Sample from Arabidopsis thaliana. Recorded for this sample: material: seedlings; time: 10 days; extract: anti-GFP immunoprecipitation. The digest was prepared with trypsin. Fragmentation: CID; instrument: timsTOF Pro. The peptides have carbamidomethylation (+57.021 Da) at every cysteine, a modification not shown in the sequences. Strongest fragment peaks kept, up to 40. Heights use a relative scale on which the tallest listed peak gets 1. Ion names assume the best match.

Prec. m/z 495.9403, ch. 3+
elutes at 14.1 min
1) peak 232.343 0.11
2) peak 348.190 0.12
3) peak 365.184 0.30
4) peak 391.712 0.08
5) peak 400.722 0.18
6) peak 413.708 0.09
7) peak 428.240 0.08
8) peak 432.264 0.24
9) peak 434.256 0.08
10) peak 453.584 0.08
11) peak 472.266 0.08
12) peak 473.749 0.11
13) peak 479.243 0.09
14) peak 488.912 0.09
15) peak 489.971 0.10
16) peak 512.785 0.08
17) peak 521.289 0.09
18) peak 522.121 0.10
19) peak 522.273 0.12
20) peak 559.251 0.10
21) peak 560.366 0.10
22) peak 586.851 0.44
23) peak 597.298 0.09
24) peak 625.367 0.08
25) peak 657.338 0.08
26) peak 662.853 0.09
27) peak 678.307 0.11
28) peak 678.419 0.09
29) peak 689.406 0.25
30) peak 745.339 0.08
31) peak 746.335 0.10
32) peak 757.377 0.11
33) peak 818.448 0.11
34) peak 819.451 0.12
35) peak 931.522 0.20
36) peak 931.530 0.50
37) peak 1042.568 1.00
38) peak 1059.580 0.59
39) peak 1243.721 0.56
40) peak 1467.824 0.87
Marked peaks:
432.264 → y3
560.366 → y4
689.406 → y5
818.448 → y6
931.522 → y7
1059.580 → y8
586.851 → y9(2+)
1243.721 → y10
400.722 → y6-18(2+)
1042.568 → y8-17
521.289 → y8-18(2+)
Rank 1: QNAIQLEEKEKR
Confidence in the match: near certain, 99%
Close rivals: none
Modified residues: none
Formula: C62H108N20O22
Mass error: +2.9 ppm
Bond coverage: 8 of 11
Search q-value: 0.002
Neutral mass: 1484.799 Da